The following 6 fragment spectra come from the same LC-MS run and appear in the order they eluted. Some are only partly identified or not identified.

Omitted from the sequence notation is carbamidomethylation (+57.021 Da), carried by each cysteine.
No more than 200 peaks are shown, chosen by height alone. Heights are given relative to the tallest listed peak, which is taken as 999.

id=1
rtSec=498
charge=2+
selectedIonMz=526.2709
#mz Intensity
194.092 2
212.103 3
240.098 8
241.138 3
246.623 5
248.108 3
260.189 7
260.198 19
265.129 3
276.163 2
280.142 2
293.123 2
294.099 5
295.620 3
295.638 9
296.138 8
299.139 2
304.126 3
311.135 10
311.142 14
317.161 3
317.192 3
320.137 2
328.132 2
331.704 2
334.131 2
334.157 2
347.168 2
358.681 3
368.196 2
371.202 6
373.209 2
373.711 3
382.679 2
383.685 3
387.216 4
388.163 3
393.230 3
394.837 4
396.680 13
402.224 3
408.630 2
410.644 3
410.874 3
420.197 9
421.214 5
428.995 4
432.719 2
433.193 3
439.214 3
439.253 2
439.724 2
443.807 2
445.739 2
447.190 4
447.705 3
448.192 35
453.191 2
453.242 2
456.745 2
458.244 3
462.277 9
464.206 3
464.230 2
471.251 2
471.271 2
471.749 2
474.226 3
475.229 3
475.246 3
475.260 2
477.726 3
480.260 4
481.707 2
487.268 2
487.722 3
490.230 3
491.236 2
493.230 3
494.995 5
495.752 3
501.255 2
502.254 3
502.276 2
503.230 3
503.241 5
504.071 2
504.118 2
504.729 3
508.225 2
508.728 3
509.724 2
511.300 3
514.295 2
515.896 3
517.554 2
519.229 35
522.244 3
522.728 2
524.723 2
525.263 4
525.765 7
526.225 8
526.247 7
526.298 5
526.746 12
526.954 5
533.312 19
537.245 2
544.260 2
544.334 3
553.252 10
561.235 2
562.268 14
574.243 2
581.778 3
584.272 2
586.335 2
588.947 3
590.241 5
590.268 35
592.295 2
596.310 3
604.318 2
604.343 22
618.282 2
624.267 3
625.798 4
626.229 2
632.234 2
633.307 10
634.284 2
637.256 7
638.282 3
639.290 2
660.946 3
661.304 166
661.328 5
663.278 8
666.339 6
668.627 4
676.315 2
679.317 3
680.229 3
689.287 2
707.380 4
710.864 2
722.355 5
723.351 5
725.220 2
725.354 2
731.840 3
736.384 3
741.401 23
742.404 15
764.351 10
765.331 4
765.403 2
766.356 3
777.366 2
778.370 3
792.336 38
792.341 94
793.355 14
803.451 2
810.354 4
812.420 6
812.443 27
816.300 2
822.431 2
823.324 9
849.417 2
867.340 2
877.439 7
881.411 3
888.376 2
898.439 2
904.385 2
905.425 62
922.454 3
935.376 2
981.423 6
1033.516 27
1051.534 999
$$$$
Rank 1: QE[Dehydrated]AHAAAMIK (0.90)
Monoisotopic mass: 1050.5280 Da | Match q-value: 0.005 | Protein's organism: Akkermansia muciniphila
Ion assignments: 212.103 a2; 240.098 b2; 260.198 y2; 280.142 internal-AHA; 293.123 b3-H2O; 295.638 b6++; 311.135 b3; 320.137 internal-E[Dehydrated]AH; 371.202 y7++; 388.163 b8-NH3++; 396.680 b8++; 420.197 a4; 448.192 b4; 453.242 y9-H2O++; 462.277 y4; 491.236 a5; 519.229 b5; 533.312 y5; 562.268 a6; 590.268 b6; 604.343 y6; 633.307 a7; 661.304 b7; 741.401 y7; 742.404 y7 13C; 764.351 a8; 792.341 b8; 812.443 y8; 905.425 b9; 1051.534 p

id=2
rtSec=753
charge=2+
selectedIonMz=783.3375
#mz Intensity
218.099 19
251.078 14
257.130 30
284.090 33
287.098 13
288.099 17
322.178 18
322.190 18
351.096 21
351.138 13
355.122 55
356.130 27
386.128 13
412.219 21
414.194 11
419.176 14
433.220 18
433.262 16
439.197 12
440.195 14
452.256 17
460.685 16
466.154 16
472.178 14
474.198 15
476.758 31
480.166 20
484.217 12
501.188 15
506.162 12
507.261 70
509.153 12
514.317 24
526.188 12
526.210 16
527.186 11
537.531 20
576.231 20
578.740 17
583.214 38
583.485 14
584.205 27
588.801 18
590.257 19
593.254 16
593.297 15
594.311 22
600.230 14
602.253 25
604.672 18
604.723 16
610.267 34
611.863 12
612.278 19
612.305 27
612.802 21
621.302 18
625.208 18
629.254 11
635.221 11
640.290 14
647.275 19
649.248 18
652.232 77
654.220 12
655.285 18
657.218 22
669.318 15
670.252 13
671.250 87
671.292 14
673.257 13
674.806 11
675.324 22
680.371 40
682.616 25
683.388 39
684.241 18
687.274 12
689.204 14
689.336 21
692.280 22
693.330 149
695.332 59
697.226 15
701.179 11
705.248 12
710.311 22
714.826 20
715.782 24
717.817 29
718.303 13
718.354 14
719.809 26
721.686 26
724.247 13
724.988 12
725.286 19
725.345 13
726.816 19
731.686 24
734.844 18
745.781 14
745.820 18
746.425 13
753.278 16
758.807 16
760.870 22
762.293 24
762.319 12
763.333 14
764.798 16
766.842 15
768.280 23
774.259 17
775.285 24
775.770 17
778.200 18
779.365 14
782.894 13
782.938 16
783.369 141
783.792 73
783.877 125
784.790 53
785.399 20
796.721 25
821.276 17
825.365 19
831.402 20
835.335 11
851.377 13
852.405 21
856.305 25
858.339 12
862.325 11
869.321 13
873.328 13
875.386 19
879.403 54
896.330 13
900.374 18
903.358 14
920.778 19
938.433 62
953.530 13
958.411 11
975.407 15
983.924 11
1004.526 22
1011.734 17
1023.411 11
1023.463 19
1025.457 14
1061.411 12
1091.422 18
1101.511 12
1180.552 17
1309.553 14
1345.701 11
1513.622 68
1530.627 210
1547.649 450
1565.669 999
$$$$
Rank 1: QQN[Deamidated]GNGSWGEGQFR (0.75)
Ion assignments: 322.190 y2; 355.122 b3-NH3; 433.220 y3-NH3; 507.261 y4; 526.188 b5-NH3; 583.214 b6-NH3; 600.230 b6; 655.285 y12++; 670.252 b7-NH3; 675.324 y6-H2O; 687.274 b7; 693.330 y6; 710.311 y13-H2O++; 856.305 b8-NH3; 879.403 y7; 1023.463 y9; 1309.553 y12; 1565.669 p

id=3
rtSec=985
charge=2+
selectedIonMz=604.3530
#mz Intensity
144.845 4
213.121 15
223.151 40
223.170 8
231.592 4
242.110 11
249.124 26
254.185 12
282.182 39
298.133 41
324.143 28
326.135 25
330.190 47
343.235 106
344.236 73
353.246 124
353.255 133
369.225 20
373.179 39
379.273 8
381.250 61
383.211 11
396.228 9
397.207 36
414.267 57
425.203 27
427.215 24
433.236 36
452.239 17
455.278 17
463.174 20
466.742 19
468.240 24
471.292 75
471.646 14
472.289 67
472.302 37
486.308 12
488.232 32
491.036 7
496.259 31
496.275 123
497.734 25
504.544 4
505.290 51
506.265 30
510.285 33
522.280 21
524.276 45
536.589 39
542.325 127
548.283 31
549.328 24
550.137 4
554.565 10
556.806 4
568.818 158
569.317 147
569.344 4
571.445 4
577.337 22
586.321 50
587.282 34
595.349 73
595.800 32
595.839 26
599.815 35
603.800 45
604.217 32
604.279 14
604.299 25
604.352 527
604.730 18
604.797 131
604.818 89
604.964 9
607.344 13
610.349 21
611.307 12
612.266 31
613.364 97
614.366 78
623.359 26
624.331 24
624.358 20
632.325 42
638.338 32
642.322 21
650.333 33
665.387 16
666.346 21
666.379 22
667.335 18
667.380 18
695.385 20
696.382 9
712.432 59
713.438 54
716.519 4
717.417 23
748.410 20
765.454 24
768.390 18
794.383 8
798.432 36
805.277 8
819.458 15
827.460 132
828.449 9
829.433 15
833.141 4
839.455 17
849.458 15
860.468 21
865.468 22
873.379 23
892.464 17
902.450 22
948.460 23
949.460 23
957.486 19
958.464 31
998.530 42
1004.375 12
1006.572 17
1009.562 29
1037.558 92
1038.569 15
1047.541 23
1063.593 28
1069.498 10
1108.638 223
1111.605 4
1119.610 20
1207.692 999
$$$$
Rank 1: VVS[Dehydrated]LDVAAGAPVK (0.85)
Monoisotopic mass: 1206.6972 Da | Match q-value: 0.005 | Protein's organism: Akkermansia muciniphila
Ion assignments: 282.182 internal-VS[Dehydrated]L; 343.235 y3; 353.255 a4; 381.250 b4; 397.207 internal-VS[Dehydrated]LD; 414.267 y4; 471.292 y5; 496.275 b5; 505.290 y11++; 542.325 y6; 577.337 b6-H2O; 595.349 b6; 595.839 p-NH3++; 604.352 p++; 613.364 y7; 614.366 y7 13C; 666.379 b7; 667.380 b7 13C; 712.432 y8; 713.438 y8 13C; 827.460 y9; 865.468 b10; 1009.562 y11; 1108.638 y12

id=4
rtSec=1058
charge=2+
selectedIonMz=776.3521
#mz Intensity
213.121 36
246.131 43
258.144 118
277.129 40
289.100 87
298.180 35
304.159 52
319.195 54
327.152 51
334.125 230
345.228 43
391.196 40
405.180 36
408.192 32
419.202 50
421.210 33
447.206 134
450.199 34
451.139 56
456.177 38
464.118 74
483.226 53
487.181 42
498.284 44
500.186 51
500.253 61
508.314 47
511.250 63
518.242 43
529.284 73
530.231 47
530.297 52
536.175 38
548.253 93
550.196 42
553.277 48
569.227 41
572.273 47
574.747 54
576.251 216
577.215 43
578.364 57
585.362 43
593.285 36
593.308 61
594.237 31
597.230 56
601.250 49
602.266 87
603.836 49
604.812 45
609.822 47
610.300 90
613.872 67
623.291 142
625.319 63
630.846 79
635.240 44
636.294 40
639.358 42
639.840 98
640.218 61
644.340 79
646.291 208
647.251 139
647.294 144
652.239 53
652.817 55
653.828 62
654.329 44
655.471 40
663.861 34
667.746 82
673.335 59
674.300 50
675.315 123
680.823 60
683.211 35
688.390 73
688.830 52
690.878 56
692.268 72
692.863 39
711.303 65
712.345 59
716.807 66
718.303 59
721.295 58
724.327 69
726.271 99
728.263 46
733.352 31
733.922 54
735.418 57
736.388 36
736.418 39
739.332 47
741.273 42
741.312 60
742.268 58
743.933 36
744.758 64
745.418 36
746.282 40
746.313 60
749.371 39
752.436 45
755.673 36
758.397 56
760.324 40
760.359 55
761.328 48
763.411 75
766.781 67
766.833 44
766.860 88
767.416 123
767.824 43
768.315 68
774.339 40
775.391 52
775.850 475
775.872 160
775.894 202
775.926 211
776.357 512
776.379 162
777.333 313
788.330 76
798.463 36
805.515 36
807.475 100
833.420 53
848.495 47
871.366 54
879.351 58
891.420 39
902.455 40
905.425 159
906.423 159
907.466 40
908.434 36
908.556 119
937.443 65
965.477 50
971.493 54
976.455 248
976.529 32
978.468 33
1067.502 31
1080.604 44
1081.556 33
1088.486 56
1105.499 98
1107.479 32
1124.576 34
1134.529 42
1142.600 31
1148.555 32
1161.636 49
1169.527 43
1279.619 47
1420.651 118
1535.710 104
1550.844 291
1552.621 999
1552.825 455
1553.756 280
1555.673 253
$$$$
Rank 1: MAMIEATEEEIER (0.90)
Monoisotopic mass: 1550.6956 Da | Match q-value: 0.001 | Protein's organism: Akkermansia muciniphila | Termini: one end was not made by the enzyme
Ion assignments: 304.159 y2; 334.125 b3; 447.206 b4; 548.253 a5; 576.251 b5; 675.315 y11++; 776.357 p++; 905.425 y7; 906.423 y7 13C; 976.455 y8; 1105.499 y9; 1420.651 y12

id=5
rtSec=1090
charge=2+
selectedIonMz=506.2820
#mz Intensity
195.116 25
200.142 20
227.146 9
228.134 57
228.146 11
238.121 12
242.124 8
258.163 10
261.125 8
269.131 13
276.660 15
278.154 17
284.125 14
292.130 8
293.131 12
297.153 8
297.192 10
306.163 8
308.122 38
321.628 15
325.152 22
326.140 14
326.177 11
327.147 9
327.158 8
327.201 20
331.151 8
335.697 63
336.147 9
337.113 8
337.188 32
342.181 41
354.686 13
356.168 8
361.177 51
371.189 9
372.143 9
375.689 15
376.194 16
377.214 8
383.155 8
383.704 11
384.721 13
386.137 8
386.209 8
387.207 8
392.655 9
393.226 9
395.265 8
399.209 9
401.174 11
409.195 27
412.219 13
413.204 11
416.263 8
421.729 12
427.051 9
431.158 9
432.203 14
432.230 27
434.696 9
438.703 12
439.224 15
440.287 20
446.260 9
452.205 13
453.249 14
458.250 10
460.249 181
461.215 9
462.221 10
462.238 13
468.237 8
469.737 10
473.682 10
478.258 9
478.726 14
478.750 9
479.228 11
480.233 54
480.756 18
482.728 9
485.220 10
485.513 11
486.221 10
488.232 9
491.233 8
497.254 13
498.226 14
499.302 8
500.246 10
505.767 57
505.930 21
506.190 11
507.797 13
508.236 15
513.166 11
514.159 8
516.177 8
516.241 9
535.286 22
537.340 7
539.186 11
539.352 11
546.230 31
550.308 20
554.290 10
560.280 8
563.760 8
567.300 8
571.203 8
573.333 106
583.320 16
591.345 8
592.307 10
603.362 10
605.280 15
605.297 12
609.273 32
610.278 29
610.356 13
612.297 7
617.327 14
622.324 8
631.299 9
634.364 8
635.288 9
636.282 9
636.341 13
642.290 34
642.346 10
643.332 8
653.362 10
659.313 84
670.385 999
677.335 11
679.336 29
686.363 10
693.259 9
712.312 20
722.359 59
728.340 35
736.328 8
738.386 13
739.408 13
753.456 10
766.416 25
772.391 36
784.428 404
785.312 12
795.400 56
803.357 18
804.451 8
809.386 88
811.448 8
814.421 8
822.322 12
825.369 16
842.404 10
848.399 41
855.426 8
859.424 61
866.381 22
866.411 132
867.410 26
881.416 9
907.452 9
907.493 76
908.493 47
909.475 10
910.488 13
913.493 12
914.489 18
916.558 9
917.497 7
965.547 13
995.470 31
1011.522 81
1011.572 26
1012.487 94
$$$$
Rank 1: NLNPLVEGR (0.98)
Monoisotopic mass: 1010.5509 Da | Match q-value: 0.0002 | Protein's organism: Akkermansia muciniphila | Termini: one end was not made by the enzyme
Ion assignments: 200.142 a2; 228.134 b2; 325.152 b3-NH3; 335.697 y6++; 342.181 b3; 361.177 y3; 439.224 b4; 460.249 y4; 535.286 b5-NH3; 573.333 y5; 653.362 y6-NH3; 670.385 y6; 766.416 y7-H2O; 784.428 y7

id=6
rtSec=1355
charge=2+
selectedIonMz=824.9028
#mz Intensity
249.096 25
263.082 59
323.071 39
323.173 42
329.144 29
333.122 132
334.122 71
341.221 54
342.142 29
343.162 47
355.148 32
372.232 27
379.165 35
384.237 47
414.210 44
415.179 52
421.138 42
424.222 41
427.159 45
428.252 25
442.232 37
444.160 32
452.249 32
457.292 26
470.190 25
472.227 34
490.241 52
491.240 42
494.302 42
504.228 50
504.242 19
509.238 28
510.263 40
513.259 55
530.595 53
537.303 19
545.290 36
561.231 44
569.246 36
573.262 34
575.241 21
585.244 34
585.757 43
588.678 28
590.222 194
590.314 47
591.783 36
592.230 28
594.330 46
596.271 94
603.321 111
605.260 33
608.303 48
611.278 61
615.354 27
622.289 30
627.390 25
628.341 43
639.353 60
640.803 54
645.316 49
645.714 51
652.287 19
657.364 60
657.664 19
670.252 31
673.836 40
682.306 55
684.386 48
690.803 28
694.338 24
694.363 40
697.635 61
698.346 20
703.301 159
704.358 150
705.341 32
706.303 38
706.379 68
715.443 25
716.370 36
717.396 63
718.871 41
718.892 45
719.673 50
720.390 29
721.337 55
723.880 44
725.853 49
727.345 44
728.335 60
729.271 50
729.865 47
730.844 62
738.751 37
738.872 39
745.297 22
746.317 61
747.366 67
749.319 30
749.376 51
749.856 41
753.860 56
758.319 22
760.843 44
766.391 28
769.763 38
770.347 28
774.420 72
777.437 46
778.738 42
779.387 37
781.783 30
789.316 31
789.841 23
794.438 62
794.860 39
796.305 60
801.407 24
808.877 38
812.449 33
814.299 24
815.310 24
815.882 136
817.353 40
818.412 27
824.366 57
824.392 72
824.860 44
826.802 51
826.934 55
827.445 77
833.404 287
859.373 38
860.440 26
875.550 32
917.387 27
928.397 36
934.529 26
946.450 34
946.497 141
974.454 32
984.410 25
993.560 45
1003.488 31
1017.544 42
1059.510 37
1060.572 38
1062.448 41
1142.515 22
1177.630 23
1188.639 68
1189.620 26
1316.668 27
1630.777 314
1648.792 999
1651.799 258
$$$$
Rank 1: M[Oxidation]NAQELIETLEWR (0.99)
Monoisotopic mass: 1647.7927 Da | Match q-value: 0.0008 | Protein's organism: Akkermansia muciniphila | Termini: one end was not made by the enzyme
Ion assignments: 333.122 b3; 444.160 b4-NH3; 472.227 y3-H2O; 490.241 y3; 590.222 b5; 603.321 y4; 694.363 y11++; 703.301 b6; 833.404 y6; 928.397 b8-NH3; 946.497 y7; 1188.639 y9; 1316.668 y10; 1648.792 p

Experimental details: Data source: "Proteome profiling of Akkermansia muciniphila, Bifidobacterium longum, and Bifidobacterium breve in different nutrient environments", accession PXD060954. Sampled organism(s): Akkermansia muciniphila ATCC BAA-835. The sample: strain: ATCC BAA-835; treatment: monoculture; medium: BHI base medium; material: cell pellet; time: 24 h. Protease for the digest: trypsin. The mass spectrometer used for acquisition was timsTOF Pro.